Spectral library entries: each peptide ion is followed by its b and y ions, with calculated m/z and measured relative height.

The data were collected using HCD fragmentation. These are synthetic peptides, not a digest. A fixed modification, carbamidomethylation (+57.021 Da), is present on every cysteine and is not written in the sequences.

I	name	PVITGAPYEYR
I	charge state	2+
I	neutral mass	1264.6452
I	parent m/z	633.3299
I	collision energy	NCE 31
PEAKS
175.119 [400] [y1]
197.128 [9999] [b2]
310.213 [2300] [b3]
338.182 [1200] [y2]
364.174 [200] [y5++]
411.260 [700] [b4]
468.282 [300] [b5]
539.319 [400] [b6]
630.288 [100] [y4]
727.341 [3401] [y5]
798.378 [900] [y6]
855.400 [4199] [y7]
956.447 [7099] [y8]
1069.531 [6699] [y9]
1168.600 [900] [y10]
END

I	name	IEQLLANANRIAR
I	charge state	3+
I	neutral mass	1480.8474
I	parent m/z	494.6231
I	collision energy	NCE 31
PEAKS
175.119 [1100] [y1]
243.134 [1600] [b2]
246.156 [100] [y2]
350.714 [200] [y6++]
359.240 [100] [y3]
371.193 [800] [b3]
407.736 [700] [y7++]
443.254 [2800] [y8++]
484.277 [100] [b4]
499.796 [4399] [y9++]
556.338 [4799] [y10++]
620.368 [9999] [y11++]
684.889 [5000] [y12++]
END

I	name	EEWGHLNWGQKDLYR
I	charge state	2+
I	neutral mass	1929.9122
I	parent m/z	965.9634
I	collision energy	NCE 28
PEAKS
175.119 [2856] [y1]
451.266 [5712] [y3]
566.293 [1428] [y4]
639.252 [4284] [b5]
715.370 [4284] [y11++]
743.881 [4284] [y12++]
752.336 [4284] [b6]
836.921 [9999] [y13++]
866.379 [1428] [b7]
879.468 [5712] [y7]
901.442 [1428] [y14++]
1052.458 [1428] [b8]
1065.548 [4284] [y8]
1179.591 [8568] [y9]
1292.675 [5712] [y10]
1480.660 [1428] [b12]
END